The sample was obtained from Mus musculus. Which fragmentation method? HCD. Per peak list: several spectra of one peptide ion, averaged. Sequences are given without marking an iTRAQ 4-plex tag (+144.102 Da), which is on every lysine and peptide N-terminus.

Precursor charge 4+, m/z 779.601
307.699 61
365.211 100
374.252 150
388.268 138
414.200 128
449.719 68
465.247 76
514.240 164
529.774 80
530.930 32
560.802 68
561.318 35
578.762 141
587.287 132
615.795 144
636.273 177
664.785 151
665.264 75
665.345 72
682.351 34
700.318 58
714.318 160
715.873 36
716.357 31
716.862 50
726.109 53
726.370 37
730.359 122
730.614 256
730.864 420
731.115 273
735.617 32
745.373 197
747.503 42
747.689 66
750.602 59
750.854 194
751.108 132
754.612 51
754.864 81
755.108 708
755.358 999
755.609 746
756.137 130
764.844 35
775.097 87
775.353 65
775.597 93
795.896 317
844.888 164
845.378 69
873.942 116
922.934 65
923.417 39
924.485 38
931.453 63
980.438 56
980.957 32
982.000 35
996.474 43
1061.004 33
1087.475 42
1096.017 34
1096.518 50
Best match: QKS[+79.9663]DAEEDGVTGS[+79.9663]QDEEDSKPK
Probability correct: 0.98
Formula: C110[13C]12H201N31[15N]4O55P2
Intensity explained: 70%
Bond coverage: 12 of 21
Marked peaks: 388.268: y2, 747.503: y4, 374.252: y4^2, 560.802: y7^2, 682.351: y9^2, 844.888: y12^2, 922.934: y14^2, 980.438: y15^2, 414.200: b4^2, 449.719: b5^2, 514.240: b6^2, 578.762: b7^2, 636.273: b8^2, 664.785: b9^2, 714.318: b10^2, 764.844: b11^2, 716.862: y10-H3PO4^2, 745.373: y11-H3PO4^2, 795.896: y12-H3PO4^2, 873.942: y14-H3PO4^2, 931.453: y15-H3PO4^2, 1096.017: y18-H3PO4^2, 307.699: b3-H3PO4^2, 365.211: b4-H3PO4^2, 465.247: b6-H3PO4^2, 529.774: b7-H3PO4^2, 587.287: b8-H3PO4^2, 615.795: b9-H3PO4^2, 755.108: parent-H3PO4^4, 775.097: parent-H2O^4, 775.353: parent-NH3^4, 755.358: parent-H3PO4^4 13C, 755.609: parent-H3PO4^4 13C2, 775.597: parent-NH3^4 13C, 845.378: y12^2 13C, 1096.518: y18-H3PO4^2 13C